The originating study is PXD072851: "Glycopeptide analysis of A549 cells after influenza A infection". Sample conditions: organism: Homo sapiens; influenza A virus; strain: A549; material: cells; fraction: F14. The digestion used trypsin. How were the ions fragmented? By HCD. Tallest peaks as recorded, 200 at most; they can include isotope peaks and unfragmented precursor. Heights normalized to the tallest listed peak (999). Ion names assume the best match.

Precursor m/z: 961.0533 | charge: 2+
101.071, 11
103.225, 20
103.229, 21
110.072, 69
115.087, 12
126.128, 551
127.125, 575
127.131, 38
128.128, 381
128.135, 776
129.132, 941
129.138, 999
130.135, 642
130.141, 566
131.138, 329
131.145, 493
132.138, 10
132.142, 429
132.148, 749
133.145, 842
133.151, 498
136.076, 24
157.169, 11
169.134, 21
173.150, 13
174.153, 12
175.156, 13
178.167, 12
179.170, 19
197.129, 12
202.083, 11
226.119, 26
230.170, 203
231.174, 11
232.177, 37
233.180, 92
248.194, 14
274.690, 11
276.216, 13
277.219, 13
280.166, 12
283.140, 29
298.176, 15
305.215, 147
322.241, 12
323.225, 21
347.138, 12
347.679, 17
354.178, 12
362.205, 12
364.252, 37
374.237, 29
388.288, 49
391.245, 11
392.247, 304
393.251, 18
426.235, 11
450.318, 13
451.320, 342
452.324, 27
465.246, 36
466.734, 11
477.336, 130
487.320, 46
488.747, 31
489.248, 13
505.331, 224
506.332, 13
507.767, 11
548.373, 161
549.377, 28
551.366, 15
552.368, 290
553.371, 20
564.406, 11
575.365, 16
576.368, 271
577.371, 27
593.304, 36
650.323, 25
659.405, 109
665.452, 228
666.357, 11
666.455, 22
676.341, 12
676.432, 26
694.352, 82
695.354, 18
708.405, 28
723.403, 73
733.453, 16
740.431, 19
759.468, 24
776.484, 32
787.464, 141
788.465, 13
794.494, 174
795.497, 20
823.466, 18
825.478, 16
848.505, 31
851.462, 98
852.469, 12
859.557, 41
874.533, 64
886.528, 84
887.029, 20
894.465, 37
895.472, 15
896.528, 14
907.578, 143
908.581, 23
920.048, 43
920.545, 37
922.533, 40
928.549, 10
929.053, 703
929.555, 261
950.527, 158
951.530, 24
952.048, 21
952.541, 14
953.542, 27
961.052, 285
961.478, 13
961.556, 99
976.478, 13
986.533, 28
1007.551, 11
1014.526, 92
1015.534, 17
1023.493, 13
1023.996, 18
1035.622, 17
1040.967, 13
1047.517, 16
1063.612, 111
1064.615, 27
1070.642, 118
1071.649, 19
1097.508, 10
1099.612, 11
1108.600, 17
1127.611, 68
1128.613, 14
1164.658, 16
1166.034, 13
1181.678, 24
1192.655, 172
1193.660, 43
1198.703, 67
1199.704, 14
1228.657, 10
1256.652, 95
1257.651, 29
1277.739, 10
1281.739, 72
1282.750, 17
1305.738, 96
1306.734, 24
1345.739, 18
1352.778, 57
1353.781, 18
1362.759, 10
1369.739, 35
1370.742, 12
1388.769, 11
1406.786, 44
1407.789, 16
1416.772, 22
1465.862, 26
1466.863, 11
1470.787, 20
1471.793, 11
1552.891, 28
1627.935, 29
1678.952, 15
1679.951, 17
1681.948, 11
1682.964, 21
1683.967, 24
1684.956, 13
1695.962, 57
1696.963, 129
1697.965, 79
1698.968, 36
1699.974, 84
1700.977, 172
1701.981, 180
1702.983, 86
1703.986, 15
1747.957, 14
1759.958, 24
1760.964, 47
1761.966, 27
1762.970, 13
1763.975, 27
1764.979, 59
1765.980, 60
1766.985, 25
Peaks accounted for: 451.320 is y1 +K[TMTpro], 552.368 is y2 +T, 665.452 is y3 +L, 794.494 is y4 +E, 907.578 is y5 +L, 1070.642 is y6 +Y, 1198.703 is y7 +Q, 1345.739 is y8 +M[Oxidation], 1416.772 is y9 +A, 392.247 is b1 +[TMTpro]-S, 505.331 is b2 +I, 576.368 is b3 +A, 723.403 is b4 +M[Oxidation], 851.462 is b5 +Q, 1014.526 is b6 +Y, 1127.611 is b7 +L, 1256.652 is b8 +E, 1369.739 is b9 +L, 1470.787 is b10 +T, 776.484 is y4-H2O, 1181.678 is y7-NH3, 1281.739 is y8-CH4SO, 1352.778 is y9-CH4SO, 1465.862 is y10-CH4SO, 487.320 is b2-H2O, 659.405 is b4-CH4SO, 787.464 is b5-CH4SO, 950.527 is b6-CH4SO, 1063.612 is b7-CH4SO, 1192.655 is b8-CH4SO, 1305.738 is b9-CH4SO, 1406.786 is b10-CH4SO, 364.252 is a1, 477.336 is a2, 548.373 is a3, 823.466 is a5, 986.533 is a6, 1099.612 is a7, 1228.657 is a8, 929.053 is precursor-CH4SO 2+, 952.048 is precursor-H2O 2+, 961.052 is precursor 2+, 347.138 is internal AM[Oxidation]Q, 101.071 is immonium Q, 136.076 is immonium Y, 305.215 is whole tag, 126.128 is reporter ion, 127.125 is reporter ion, 127.131 is reporter ion, 128.128 is reporter ion, 128.135 is reporter ion, 129.132 is reporter ion, 129.138 is reporter ion, 130.135 is reporter ion, 130.141 is reporter ion, 131.138 is reporter ion, 131.145 is reporter ion, 132.138 is reporter ion, 132.142 is reporter ion, 132.148 is reporter ion, 133.145 is reporter ion, 133.151 is reporter ion, 393.251 is b1 13C, 452.324 is y1 13C, 506.332 is b2 13C, 549.377 is a3 13C, 553.371 is y2 13C, 577.371 is b3 13C, 666.455 is y3 13C, 788.465 is b5-CH4SO 13C, 795.497 is y4 13C, 852.469 is b5 13C, 908.581 is y5 13C, 929.555 is precursor-CH4SO 2+ 13C, 951.530 is b6-CH4SO 13C, 952.541 is precursor-H2O 2+ 13C, 961.556 is precursor 2+ 13C, 1015.534 is b6 13C, 1064.615 is b7-CH4SO 13C, 1071.649 is y6 13C, 1128.613 is b7 13C, 1193.660 is b8-CH4SO 13C, 1199.704 is y7 13C, 1257.651 is b8 13C, 1282.750 is y8-CH4SO 13C, 1306.734 is b9-CH4SO 13C, 1353.781 is y9-CH4SO 13C, 1370.742 is b9 13C, 1407.789 is b10-CH4SO 13C, 1466.863 is y10-CH4SO 13C, 1471.793 is b10 13C
Candidate: [TMTpro]-SIAM[Oxidation]QYLELTK[TMTpro] 0.99
Monoisotopic mass: 1920.0887 Da; Precursor mass error: +1.7 ppm; Cleavages seen: 10 of 10; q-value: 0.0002; Residues the ladder does not order: none